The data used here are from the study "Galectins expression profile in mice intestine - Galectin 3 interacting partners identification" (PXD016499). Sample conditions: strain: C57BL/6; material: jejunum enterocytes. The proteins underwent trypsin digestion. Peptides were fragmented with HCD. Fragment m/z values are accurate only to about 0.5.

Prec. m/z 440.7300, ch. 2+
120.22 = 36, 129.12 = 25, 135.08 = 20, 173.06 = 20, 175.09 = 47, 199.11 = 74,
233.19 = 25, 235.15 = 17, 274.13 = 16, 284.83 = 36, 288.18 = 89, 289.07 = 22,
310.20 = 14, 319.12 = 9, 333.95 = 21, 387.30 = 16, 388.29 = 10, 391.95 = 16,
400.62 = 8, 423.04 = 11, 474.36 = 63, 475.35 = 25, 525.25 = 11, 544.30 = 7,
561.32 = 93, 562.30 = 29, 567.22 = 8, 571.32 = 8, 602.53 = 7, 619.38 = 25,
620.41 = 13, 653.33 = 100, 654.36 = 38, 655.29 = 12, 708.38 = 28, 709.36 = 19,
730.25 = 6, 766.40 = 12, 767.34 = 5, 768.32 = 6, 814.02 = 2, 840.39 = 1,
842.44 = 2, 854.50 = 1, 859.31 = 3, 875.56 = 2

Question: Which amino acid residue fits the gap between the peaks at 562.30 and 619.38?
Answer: For a gap of 57.08, the match is glycine (G), with residue mass 57.02.

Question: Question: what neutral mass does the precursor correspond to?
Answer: Result 879.445 Da; calc: (m/z − 1.00728) × 2.

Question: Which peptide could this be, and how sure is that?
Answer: ATFLEGSR
Posterior probability: 98%
Other candidates: none in contention

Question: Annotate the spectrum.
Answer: y1 (175.09); y3 (319.12); y5 (561.32); y6 (708.38); b2 (173.06); b5 (562.30); b6 (619.38); immonium F (120.22); b6+i (620.41)

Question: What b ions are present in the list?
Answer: b2, b5 and b6.